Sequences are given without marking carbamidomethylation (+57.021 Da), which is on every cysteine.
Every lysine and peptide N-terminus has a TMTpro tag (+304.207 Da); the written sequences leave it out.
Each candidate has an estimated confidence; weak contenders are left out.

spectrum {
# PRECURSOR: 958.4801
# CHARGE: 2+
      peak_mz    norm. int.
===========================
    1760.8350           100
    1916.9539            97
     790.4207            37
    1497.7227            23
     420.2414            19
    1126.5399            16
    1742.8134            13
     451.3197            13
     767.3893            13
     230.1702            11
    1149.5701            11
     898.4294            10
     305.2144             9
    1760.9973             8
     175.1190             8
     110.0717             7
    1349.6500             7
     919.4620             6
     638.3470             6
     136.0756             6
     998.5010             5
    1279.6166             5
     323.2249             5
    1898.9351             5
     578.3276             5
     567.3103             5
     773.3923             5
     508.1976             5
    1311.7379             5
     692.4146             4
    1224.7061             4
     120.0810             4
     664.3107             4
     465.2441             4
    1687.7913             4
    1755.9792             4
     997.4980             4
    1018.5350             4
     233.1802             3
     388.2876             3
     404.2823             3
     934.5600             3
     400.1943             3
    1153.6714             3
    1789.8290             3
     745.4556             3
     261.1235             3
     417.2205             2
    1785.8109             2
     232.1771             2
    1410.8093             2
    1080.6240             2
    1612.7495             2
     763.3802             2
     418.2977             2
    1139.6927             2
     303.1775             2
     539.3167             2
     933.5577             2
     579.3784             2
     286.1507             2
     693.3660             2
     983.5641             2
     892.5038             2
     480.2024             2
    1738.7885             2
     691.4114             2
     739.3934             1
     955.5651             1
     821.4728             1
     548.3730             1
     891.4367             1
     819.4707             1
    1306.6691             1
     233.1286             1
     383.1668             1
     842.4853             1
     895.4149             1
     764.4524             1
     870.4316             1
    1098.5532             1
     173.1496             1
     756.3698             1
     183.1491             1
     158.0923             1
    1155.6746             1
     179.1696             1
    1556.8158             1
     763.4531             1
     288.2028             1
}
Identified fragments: 790.4207 is y6, 420.2414 is b1, 1126.5399 is b7, 767.3893 is b4, 1149.5701 is y9, 898.4294 is b5, 305.2144 is tag ion, 175.1190 is y1, 1349.6500 is y11, 919.4620 is y7, 638.3470 is b3, 136.0756 is immonium Y, 567.3103 is b2, 773.3923 is y6-NH3, 120.0810 is immonium F, 997.4980 is b6, 1018.5350 is y8, 400.1943 is y3-NH3, 417.2205 is y3, 303.1775 is y2, 539.3167 is a2, 286.1507 is y2-NH3, 693.3660 is y5, 739.3934 is a4, 870.4316 is a5, 1098.5532 is a7, 158.0923 is y1-NH3
First choice: DFAEMVEPYLNQR
Certainty: 99%
Alternative assignments: n/a
Formula: C79[13C]7H131N19[15N]2O26S
Monoisotopic mass: 1914.9470 Da
Bonds covered: 11 of 12
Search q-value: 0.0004
Protein: GTP-binding protein 8 (GTPBP8, A0A9F5MRG5)
Protein's organism: Python bivittatus
Precursor neutral mass: 1914.946 Da

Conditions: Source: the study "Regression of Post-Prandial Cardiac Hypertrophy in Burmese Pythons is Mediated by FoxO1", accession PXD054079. Sample origin: Python bivittatus. Proteolytic enzyme: trypsin. MS/MS acquired on Q Exactive HF-X. Charge deconvolution was applied to those fragments whose charge was readable.